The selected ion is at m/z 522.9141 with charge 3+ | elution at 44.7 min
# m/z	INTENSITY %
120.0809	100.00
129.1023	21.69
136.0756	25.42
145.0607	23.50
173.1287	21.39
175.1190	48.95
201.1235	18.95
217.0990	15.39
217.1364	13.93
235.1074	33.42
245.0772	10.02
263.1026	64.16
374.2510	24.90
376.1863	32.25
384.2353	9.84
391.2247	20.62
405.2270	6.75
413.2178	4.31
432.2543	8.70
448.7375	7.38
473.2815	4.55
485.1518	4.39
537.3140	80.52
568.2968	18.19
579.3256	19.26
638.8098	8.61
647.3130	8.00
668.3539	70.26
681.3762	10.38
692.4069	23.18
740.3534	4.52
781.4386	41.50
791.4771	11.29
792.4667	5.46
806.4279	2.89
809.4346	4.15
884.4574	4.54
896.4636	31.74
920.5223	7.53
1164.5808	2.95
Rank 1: SGEEDEEVLFKER (99%)
Modifications: none
Chemical formula: C66H103N17O27
Calculated mass: 1565.7209 Da
Precursor mass error: -0.3 ppm
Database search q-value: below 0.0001
Protein match: E3 SUMO-protein ligase RanBP2 (Ranbp2, Q9ERU9)
Precursor neutral mass: 1565.720 Da
Stretches of unproven order: D5-E6, K11-E12
Peak annotations:
m/z 120.0809: immonium F
m/z 175.1190: y(1)
m/z 145.0607: b(2)
m/z 692.4069: y(5)
m/z 579.3256: y(4)
m/z 791.4771: y(6)
m/z 432.2543: y(3)
m/z 638.8098: y(10)-NH3++
m/z 647.3130: y(10)++
m/z 920.5223: y(7)
m/z 740.3534: y(12)++
m/z 1164.5808: y(9)

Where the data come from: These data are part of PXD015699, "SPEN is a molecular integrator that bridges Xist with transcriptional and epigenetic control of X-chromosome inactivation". Biological source: Mus musculus. The sample: material: nuclear extract; extract: GFP-trap immunoprecipitate. Proteolysis was carried out with trypsin. How were the spectra acquired? On Q Exactive HF-X, using HCD.